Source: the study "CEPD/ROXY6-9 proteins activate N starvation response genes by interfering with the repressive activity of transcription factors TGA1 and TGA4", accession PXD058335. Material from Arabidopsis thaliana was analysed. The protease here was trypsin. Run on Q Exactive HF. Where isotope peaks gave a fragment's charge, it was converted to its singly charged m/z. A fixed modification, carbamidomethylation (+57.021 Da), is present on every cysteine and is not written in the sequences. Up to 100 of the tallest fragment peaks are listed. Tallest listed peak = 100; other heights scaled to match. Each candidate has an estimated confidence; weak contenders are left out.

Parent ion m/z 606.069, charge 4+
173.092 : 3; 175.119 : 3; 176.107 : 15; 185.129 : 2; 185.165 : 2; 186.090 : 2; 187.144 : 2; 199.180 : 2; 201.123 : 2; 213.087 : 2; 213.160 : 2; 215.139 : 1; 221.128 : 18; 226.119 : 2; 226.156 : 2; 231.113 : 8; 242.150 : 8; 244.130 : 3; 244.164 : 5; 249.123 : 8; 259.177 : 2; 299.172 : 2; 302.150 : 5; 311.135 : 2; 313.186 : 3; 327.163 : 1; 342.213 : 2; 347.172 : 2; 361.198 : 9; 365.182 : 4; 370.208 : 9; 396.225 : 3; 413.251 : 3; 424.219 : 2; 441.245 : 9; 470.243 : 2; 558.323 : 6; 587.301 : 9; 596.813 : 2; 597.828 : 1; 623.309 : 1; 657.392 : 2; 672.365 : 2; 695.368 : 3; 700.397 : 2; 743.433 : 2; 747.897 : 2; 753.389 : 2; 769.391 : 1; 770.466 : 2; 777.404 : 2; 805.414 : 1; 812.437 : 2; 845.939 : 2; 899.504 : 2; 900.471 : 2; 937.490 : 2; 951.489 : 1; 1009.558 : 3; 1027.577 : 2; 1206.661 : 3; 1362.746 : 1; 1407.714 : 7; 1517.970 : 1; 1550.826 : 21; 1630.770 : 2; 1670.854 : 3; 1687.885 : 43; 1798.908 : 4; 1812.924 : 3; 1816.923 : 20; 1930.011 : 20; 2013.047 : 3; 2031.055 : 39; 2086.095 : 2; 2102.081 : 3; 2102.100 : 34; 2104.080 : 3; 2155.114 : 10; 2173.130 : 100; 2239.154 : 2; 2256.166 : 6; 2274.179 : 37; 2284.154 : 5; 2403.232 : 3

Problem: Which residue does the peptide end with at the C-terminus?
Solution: Arginine (R).

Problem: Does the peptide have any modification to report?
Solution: Negative.

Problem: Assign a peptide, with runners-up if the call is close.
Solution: FTAATLEHGMRPPISPKPEWR, 0.99

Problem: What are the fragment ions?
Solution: 173.092 [int TA], 175.119 [y1], 187.144 [int TL-CO], 201.123 [int IS], 215.139 [int TL], 221.128 [a2], 226.119 [int TAA-H2O], 226.156 [int PK], 231.113 [b2-H2O], 244.130 [int TAA], 249.123 [b2], 302.150 [b3-H2O], 313.186 [int SPK], 361.198 [y2], 753.389 [b14-NH3^2], 805.414 [b15^2], 812.437 [y6], 1206.661 [y10], 1550.826 [y13], 1670.854 [y14-NH3], 1687.885 [y14], 1798.908 [y15-H2O], 1816.923 [y15], 1930.011 [y16], 2013.047 [y17-H2O], 2031.055 [y17], 2102.100 [y18], 2155.114 [y19-H2O], 2173.130 [y19], 2256.166 [y20-H2O], 2274.179 [y20]

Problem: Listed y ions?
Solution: y1, y2, y6, y10, y13, y14, y15, y16, y17, y18, y19 and y20.

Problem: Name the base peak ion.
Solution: Peak at m/z 2173.130, assigned y19: the last 19 residues (AATLEHGMRPPISPKPEWR), charge 1+.